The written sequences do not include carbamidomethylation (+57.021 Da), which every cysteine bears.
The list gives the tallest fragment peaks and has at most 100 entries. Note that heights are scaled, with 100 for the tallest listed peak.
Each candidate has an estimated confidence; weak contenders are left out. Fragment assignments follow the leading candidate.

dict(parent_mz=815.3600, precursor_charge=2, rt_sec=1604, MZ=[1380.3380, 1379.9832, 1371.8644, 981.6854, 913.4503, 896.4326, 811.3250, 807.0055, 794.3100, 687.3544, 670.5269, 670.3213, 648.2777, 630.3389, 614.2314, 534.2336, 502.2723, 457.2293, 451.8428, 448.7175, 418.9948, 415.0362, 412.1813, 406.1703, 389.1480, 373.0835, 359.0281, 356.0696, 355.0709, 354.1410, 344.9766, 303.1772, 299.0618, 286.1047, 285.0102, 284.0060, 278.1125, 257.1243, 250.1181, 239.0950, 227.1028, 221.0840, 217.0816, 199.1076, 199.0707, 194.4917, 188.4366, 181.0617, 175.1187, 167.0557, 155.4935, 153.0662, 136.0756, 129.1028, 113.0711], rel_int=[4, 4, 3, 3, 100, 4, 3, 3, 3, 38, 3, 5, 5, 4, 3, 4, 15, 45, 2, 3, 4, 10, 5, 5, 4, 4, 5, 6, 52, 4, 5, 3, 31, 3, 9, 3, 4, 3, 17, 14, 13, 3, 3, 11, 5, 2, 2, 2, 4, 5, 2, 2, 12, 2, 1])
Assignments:
y(1) +R 175.1187
y(2) +Q 303.1772
y(4) +AQ 502.2723
y(5) +Q 630.3389
y(6) +G 687.3544
y(8) +PE 913.4503
y(8)²⁺ 457.2293
b(2) +[+42.0106]-NE 286.1047
y(6)-NH3 670.3213
y(8)-NH3 896.4326
y(8)-NH3²⁺ 448.7175
int SE-H2O 199.0707
int PE-CO 199.1076
int SE 217.0816
int PE 227.1028
int QQ 257.1243
int PEGQ 412.1813
Sequences that fit:
- [+42.0106]-NEGSESAPEGQAQQR (99%)
Chemical formula: C63H100N22O29
Theoretical neutral mass: 1628.7027 Da
Explained intensity: 51%
Cleavages seen: 7 of 14
Source protein: Y-box-binding protein 1 (YBX1, P67809)
Protein positions: 171-185
Organism: Homo sapiens
Measured neutral mass: 1628.705 Da

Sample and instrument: Organism of origin: Homo sapiens. For digestion, trypsin was used. Ions fragmented via HCD.